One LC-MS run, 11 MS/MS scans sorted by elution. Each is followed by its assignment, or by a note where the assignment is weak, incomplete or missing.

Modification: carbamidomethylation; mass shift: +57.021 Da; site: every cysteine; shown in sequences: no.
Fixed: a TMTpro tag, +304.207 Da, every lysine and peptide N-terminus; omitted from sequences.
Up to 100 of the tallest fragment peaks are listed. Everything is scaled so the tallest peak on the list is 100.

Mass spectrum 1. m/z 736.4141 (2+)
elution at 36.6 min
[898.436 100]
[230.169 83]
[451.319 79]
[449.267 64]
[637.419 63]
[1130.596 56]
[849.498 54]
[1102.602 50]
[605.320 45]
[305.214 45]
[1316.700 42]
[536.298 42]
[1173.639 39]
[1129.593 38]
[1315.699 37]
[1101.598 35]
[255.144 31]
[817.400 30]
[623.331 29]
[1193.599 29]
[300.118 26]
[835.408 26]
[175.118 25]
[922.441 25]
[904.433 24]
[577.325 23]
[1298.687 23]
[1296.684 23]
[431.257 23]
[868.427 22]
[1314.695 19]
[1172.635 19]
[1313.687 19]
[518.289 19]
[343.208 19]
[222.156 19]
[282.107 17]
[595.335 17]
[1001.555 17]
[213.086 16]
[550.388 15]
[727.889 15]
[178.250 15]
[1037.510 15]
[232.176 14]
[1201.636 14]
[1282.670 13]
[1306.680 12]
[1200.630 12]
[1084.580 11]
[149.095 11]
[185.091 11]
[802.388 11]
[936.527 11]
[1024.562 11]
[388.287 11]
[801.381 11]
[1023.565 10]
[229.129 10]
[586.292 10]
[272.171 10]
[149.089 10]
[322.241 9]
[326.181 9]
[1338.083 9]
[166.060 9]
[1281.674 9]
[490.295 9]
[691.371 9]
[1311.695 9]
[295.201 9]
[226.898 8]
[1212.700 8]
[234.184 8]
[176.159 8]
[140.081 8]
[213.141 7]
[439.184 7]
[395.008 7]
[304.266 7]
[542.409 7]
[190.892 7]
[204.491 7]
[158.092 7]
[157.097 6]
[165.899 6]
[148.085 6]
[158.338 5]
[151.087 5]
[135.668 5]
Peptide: GSEQESVK
Confidence in the match: toss-up
Peak labels: whole tag = 305.214; b(2)-H2O = 431.257; b(2) = 449.267; y(1) = 451.319; y(2) = 550.388; y(3) = 637.419; b(5)-H2O = 817.400; b(5) = 835.408; b(6)-H2O = 904.433; b(6) = 922.441; y(6) = 1023.565; y(6)+i = 1024.562

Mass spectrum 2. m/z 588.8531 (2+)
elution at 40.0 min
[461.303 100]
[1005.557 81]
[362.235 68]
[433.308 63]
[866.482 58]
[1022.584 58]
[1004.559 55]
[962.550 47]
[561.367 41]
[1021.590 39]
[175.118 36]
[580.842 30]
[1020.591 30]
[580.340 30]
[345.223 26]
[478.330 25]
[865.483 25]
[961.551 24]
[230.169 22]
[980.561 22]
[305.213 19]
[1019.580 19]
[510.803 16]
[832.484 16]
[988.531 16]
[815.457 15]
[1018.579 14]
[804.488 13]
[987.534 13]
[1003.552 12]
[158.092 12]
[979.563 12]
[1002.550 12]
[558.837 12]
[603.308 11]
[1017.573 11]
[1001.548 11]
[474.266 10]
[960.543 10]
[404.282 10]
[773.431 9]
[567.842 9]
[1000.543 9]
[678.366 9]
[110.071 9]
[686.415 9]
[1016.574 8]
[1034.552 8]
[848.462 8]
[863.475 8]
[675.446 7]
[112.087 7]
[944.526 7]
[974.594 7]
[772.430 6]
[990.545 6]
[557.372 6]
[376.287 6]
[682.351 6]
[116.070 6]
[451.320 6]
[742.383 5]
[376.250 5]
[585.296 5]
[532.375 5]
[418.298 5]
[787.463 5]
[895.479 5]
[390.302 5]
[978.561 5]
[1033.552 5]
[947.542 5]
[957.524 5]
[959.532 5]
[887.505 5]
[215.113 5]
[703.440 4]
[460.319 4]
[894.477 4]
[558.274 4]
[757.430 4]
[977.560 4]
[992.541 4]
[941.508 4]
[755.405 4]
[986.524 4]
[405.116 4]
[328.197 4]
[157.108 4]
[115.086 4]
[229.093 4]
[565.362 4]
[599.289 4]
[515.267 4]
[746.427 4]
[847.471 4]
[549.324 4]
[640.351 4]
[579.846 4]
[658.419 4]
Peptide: LREELGR
Confidence in the match: likely
Peak labels: imm(R-NH3) = 112.087; y(1)-H2O = 157.108; y(1)-NH3 = 158.092; y(1) = 175.118; y(2)-NH3 = 215.113; whole tag = 305.213; y(3)-NH3 = 328.197; y(3) = 345.223; a(1) = 390.302; b(1) = 418.298; y(4) = 474.266; b(2)-NH3 = 557.372; p-H2O²⁺ = 579.846; p-NH3²⁺ = 580.340; p-NH3²⁺+i = 580.842; y(5)-H2O = 585.296; y(5) = 603.308; a(3) = 675.446; b(3)-NH3 = 686.415; b(3) = 703.440; y(6)-NH3 = 742.383; a(4) = 804.488; b(4)-NH3 = 815.457; b(4) = 832.484

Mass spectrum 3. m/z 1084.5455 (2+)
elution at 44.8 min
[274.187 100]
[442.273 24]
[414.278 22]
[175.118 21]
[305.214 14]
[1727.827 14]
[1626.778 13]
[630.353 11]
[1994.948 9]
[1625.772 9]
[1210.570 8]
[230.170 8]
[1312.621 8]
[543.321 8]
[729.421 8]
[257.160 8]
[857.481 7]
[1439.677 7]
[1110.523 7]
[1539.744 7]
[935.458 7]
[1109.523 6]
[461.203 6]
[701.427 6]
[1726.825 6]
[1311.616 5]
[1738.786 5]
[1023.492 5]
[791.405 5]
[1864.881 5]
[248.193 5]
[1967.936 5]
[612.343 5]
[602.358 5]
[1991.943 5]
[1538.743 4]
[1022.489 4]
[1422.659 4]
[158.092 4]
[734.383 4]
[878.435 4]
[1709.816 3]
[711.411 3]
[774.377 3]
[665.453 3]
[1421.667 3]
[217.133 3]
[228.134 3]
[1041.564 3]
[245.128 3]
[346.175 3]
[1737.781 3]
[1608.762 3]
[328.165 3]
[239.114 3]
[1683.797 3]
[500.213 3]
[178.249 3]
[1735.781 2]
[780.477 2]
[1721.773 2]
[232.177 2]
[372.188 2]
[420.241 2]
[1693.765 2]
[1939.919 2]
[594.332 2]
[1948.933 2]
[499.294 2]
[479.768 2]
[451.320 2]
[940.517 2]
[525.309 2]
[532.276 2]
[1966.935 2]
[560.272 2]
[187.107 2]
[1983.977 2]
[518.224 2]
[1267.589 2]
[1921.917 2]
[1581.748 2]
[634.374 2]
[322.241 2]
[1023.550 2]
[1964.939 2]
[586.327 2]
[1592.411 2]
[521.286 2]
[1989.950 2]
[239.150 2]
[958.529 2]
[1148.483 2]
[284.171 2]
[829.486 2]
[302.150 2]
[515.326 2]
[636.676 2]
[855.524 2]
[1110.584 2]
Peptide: HTSVQTTSSGSGPFTDVR
Confidence in the match: near certain
Modifications: only the fixed ones
Peak labels: y(1)-NH3 = 158.092; y(1) = 175.118; internal SV = 187.107; internal PF-CO = 217.133; internal VQ = 228.134; internal PF = 245.128; y(2)-NH3 = 257.160; y(2) = 274.187; internal GPF = 302.150; whole tag = 305.214; internal PFT-H2O = 328.165; internal PFT = 346.175; y(3)-NH3 = 372.188; a(1) = 414.278; b(1) = 442.273; internal PFTD = 461.203; a(2) = 515.326; b(2)-H2O = 525.309; b(2) = 543.321; internal PFTDV = 560.272; a(3) = 602.358; b(3)-H2O = 612.343; b(3) = 630.353; a(4) = 701.427; b(4)-H2O = 711.411; b(4) = 729.421; y(6) = 734.383; y(7)-NH3 = 774.377; y(7) = 791.405; a(5) = 829.486; b(5) = 857.481; y(8) = 878.435; y(9) = 935.458; b(6)-H2O = 940.517; b(6) = 958.529; y(10) = 1022.489; b(7)-H2O = 1041.564; y(11) = 1109.523; y(11)+i = 1110.523; y(12) = 1210.570; y(13) = 1311.616; y(13)+i = 1312.621; y(14)-H2O = 1421.667; y(14)-NH3 = 1422.659; y(14) = 1439.677; y(15) = 1538.743; y(15)+i = 1539.744; y(16)-NH3 = 1608.762; y(16) = 1625.772; y(16)+i = 1626.778; y(17) = 1726.825

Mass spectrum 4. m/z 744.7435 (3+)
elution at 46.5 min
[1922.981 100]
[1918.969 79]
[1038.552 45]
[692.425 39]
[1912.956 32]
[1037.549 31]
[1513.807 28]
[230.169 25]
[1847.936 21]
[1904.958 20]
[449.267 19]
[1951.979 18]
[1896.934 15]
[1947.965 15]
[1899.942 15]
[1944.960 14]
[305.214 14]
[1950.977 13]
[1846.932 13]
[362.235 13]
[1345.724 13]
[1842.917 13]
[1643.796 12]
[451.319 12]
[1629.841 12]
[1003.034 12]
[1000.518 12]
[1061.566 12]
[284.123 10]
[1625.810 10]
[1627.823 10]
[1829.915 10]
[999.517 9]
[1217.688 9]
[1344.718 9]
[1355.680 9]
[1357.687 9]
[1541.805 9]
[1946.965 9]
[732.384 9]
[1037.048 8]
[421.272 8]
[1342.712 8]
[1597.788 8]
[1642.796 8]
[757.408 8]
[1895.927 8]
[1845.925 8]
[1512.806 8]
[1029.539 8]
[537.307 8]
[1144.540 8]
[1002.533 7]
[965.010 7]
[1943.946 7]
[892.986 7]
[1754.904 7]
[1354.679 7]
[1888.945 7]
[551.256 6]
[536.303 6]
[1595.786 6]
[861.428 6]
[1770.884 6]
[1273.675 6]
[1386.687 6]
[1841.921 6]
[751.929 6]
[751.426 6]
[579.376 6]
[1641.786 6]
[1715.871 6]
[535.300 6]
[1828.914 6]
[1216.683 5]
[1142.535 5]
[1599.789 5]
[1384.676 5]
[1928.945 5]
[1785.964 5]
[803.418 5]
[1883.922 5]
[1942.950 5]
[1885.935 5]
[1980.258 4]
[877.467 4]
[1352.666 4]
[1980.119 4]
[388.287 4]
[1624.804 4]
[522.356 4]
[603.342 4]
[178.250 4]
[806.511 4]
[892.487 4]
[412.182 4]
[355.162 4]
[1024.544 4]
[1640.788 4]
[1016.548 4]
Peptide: not identified

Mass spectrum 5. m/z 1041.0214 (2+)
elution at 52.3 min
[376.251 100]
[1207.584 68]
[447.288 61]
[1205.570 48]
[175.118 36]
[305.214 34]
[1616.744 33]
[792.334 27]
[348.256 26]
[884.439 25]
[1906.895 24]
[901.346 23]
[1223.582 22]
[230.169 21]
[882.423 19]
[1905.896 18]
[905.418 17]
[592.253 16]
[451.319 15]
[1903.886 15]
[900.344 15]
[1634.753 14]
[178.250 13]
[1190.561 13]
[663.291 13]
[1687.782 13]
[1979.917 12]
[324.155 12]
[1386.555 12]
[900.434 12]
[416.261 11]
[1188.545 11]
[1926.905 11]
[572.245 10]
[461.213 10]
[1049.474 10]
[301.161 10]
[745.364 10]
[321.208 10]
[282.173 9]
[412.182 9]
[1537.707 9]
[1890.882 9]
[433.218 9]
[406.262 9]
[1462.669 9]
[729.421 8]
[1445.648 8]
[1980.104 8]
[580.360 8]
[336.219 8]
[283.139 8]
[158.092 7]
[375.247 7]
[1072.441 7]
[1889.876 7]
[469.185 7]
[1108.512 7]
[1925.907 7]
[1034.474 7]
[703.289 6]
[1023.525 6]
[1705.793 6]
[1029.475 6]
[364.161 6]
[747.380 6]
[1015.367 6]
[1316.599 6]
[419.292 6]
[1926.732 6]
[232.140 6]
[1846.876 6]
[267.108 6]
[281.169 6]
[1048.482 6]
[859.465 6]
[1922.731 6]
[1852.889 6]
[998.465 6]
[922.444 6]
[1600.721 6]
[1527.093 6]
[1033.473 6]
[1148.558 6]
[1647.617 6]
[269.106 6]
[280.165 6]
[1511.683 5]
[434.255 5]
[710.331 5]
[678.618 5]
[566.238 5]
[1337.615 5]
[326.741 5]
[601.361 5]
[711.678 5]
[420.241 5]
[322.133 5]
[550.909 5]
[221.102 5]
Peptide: AAPGQEPPEHM(+15.99)AELQR
Confidence in the match: very likely
Modifications: oxidation on M11
Peak labels: y(1)-NH3 = 158.092; y(1) = 175.118; internal PGQ = 283.139; whole tag = 305.214; internal EPP = 324.155; a(1) = 348.256; internal PEH = 364.161; b(1) = 376.251; internal PGQE = 412.182; y(3) = 416.261; a(2) = 419.292; b(2) = 447.288; internal PPEH = 461.213; b(4) = 601.361; b(5) = 729.421; y(6)-H2O = 745.364; y(7)-H2O = 882.423; y(7) = 900.434; y(8) = 1029.475; y(9)-H2O = 1108.512; y(10)-H2O = 1205.570; y(10) = 1223.582; y(12)-H2O = 1462.669; y(13) = 1537.707; y(14)-H2O = 1616.744; y(14) = 1634.753; y(15)-H2O = 1687.782; y(15) = 1705.793

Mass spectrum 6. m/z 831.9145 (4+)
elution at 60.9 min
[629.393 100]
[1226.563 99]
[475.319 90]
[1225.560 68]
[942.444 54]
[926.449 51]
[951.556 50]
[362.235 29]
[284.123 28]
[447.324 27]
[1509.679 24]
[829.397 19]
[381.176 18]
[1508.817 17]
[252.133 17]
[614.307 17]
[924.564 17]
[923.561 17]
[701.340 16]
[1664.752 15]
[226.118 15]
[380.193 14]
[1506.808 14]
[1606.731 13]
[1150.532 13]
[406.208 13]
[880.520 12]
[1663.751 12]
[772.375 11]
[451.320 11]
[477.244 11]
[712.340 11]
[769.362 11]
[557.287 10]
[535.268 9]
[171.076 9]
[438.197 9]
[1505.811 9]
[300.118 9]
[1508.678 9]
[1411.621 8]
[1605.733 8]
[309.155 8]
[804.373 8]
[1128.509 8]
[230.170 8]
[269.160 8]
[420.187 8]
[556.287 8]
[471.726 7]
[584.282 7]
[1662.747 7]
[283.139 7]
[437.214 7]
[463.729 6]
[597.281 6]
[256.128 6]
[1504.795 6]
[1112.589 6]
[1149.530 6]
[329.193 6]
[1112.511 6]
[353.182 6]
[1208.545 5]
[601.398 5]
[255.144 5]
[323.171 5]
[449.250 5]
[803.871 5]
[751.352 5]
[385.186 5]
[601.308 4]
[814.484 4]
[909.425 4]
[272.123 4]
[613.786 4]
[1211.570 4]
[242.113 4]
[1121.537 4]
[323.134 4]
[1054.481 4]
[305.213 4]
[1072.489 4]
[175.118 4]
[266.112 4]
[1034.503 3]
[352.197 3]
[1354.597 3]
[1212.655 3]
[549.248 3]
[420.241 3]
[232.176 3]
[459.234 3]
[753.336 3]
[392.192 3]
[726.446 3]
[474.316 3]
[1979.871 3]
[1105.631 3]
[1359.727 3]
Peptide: GLPGPPGAPGPQGFQGPPGEP(+15.99)GEPGASGPMGPR
Confidence in the match: very likely
Not ruled out: GLPGPPGAPGPQGFQGPPGEPGEP(+15.99)GASGPMGPR (long shot)
The doubt is over which residue is modified.
Modifications: oxidation on P21
Peak labels (first sequence): internal P(+15.99)G = 171.076; y(1) = 175.118; internal PQ = 226.118; internal SGP = 242.113; internal PGP = 252.133; y(2)-NH3 = 255.144; internal PGE-H2O = 266.112; internal GPQ = 283.139; internal PGE = 284.123; internal GEP(+15.99) = 300.118; whole tag = 305.213; internal GPPG = 309.155; internal PPGA = 323.171; y(3) = 329.193; b(1) = 362.235; internal PGPQ = 380.193; internal PPGE = 381.176; internal PGPPG = 406.208; internal PGPQG = 437.214; a(2) = 447.324; y(10)²⁺ = 463.729; b(2) = 475.319; internal PGPPGA = 477.244; y(5) = 557.287; internal PGPQGF = 584.282; y(6)-NH3 = 597.281; a(4) = 601.398; y(6) = 614.307; b(4) = 629.393; y(7) = 701.340; b(5) = 726.446; y(8) = 772.375; y(9) = 829.397; b(7) = 880.520; y(10)-NH3 = 909.425; a(8) = 923.561; a(8)+i = 924.564; y(10) = 926.449; b(8) = 951.556; b(10) = 1105.631; y(12) = 1112.511; y(13)-NH3 = 1208.545; y(13) = 1225.560; y(13)+i = 1226.563; y(14) = 1354.597; y(15) = 1411.621; y(16) = 1508.678; y(17) = 1605.733; y(17)+i = 1606.731; y(18) = 1662.747; y(18)+i = 1663.751; y(18)+2i = 1664.752

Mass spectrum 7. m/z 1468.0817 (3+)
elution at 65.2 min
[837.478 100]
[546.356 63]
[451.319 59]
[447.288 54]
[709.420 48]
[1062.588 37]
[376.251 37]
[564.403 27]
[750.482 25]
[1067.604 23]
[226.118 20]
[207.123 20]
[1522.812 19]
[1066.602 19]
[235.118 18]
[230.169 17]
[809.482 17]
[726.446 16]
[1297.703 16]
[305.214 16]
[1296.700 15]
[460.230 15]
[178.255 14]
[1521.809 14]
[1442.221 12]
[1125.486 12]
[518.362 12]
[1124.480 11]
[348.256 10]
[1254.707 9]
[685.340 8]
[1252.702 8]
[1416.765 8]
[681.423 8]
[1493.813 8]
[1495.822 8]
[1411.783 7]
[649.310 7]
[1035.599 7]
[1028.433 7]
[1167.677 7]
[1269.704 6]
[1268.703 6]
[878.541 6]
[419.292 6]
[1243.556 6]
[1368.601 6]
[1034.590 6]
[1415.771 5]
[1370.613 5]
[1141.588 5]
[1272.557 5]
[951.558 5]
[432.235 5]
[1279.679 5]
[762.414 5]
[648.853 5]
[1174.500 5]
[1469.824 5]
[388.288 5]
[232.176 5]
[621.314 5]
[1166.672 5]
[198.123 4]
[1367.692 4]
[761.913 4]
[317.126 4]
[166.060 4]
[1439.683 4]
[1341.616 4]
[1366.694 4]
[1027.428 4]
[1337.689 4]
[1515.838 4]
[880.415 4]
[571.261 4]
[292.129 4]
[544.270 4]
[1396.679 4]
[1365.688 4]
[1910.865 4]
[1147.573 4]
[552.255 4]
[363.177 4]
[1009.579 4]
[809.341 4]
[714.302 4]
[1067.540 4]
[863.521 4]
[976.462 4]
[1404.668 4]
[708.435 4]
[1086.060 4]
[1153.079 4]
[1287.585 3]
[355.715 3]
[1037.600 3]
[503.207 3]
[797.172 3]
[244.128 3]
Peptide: AAVYQPQPHPQPPPYGHCVTDSGVVYSVGMQWLK
Confidence in the match: very likely
Modifications: only the fixed ones
Peak labels: internal QP-CO = 198.123; internal PH-CO = 207.123; internal QP = 226.118; internal PH = 235.118; internal SGV = 244.128; internal YQ = 292.129; whole tag = 305.214; internal GMQ = 317.126; a(1) = 348.256; internal QPH = 363.177; b(1) = 376.251; a(2) = 419.292; b(2) = 447.288; y(1) = 451.319; internal PQPH = 460.230; internal GMQW = 503.207; a(3) = 518.362; b(3) = 546.356; internal PPYGH = 552.255; y(2) = 564.403; b(9)²⁺ = 648.853; internal PPPYGH = 649.310; a(4) = 681.423; internal PQPHPQ = 685.340; b(4) = 709.420; internal PYGHCV = 714.302; y(3) = 750.482; a(5) = 809.482; b(5) = 837.478; y(4) = 878.541; y(5) = 1009.579; a(7) = 1034.590; b(7) = 1062.588; y(6) = 1066.602; y(6)+i = 1067.604; y(8) = 1252.702; a(9) = 1268.703; a(9)+i = 1269.704; b(9)-NH3 = 1279.679; b(9) = 1296.700; b(9)+i = 1297.703; y(9) = 1415.771; y(9)+i = 1416.765; a(11) = 1493.813; b(11) = 1521.809; b(11)+i = 1522.812

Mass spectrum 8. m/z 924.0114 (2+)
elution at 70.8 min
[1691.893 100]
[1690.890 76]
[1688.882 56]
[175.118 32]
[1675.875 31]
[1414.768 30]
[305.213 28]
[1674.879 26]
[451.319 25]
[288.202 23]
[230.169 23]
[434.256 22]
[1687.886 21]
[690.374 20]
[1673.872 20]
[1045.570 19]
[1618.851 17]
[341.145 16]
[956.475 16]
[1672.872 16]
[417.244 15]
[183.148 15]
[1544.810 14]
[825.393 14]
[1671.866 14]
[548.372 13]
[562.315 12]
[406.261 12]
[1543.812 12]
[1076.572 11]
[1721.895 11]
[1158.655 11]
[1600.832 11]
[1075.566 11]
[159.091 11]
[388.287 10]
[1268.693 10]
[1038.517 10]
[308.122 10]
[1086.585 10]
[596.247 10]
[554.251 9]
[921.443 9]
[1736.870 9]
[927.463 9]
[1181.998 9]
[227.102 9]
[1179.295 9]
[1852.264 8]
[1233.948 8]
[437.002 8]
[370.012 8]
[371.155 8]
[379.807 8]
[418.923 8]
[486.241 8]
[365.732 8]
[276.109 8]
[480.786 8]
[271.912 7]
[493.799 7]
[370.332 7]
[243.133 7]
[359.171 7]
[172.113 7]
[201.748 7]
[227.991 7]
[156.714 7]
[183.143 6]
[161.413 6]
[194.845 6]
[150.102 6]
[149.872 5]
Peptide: EQQLSANIIEELR
Confidence in the match: very likely
Modifications: only the fixed ones
Peak labels: y(1) = 175.118; y(2) = 288.202; whole tag = 305.213; a(1) = 406.261; y(3) = 417.244; b(1) = 434.256; b(2) = 562.315; b(3) = 690.374; b(7) = 1075.566; b(7)+i = 1076.572

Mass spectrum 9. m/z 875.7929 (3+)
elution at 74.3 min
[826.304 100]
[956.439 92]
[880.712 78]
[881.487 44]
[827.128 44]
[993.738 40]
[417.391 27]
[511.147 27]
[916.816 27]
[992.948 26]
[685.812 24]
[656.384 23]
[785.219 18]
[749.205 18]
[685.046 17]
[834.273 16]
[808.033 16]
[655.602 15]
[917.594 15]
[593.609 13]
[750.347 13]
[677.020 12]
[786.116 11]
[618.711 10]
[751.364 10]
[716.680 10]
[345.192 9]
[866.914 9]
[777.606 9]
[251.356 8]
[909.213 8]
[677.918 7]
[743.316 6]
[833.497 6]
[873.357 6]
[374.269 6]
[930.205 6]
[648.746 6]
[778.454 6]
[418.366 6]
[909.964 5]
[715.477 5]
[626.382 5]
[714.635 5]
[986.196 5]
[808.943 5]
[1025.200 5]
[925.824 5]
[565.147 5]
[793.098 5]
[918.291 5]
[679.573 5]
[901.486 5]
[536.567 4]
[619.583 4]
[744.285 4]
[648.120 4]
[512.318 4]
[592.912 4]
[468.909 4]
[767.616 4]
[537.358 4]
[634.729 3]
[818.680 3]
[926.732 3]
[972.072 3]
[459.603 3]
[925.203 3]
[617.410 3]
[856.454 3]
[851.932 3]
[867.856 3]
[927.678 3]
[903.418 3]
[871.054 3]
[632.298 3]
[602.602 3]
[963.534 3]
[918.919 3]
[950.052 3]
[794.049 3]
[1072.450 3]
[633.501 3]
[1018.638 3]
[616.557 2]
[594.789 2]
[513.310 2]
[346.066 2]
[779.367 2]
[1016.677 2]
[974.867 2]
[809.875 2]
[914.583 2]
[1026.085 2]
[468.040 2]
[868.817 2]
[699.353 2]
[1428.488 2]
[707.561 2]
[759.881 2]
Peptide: unknown

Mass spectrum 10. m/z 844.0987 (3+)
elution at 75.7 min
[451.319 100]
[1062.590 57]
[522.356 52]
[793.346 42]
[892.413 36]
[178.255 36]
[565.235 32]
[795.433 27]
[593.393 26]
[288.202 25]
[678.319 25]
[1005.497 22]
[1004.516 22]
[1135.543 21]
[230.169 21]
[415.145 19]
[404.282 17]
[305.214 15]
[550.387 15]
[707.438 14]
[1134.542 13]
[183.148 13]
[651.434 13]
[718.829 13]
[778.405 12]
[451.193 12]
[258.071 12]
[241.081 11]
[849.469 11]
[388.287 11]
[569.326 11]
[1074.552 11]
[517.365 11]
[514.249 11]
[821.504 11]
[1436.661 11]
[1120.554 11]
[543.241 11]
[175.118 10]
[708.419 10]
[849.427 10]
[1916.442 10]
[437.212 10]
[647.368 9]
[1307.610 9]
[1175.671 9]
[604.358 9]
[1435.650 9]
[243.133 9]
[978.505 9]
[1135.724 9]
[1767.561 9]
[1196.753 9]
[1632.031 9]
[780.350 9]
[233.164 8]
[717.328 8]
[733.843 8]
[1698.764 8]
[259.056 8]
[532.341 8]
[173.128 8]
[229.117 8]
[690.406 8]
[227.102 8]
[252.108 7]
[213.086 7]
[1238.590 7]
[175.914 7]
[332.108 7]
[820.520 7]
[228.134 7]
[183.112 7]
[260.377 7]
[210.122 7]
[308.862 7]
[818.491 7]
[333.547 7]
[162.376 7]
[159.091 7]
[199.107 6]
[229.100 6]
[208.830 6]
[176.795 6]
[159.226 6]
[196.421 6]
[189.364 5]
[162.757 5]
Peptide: not identified

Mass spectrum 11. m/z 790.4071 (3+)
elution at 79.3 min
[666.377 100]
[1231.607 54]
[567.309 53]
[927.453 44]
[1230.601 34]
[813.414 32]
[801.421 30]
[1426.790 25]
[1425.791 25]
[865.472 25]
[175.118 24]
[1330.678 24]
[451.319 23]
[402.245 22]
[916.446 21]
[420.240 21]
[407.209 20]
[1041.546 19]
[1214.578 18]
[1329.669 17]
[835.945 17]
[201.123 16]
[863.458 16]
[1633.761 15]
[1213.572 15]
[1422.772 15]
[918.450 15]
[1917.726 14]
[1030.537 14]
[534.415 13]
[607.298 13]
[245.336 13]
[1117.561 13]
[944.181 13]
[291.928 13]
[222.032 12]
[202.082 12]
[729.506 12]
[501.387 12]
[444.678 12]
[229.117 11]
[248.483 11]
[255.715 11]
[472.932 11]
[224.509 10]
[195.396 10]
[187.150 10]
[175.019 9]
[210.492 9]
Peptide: DFVM(+15.99)NLVNSLDIGNDNIR
Confidence in the match: near certain
Modifications: oxidation on M4
Peak labels: y(1) = 175.118; internal SL = 201.123; internal NS = 202.082; internal LD = 229.117; y(3) = 402.245; b(1) = 420.240; b(2) = 567.309; y(11)-NH3²⁺ = 607.298; b(3) = 666.377; y(7) = 801.421; b(4) = 813.414; b(5)-CH4SO = 863.458; y(8) = 916.446; b(5) = 927.453; y(11)-NH3 = 1213.572; y(11)-NH3+i = 1214.578; y(11) = 1230.601; y(12) = 1329.669; y(12)+i = 1330.678

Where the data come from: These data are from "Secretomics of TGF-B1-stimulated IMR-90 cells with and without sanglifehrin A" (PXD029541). The biological material was derived from Homo sapiens. The study asks whether the natural product sanglifehrin A, which targets the collagen chaperone cyclophilin B, reduces collagen secretion by activated myofibroblasts. The secreted proteins of TGF-beta1-stimulated IMR-90 lung fibroblasts, with and without sanglifehrin A, were profiled by TMT-labelled quantitative proteomics. Each run holds a fraction of one multiplexed pool. Sample details: strain: IMR-90; material: lung fibroblast culture supernatant (secretome); method: TMT multiplexed, Orbitrap Fusion Lumos; extract: tryptic peptides. enzyme=trypsin.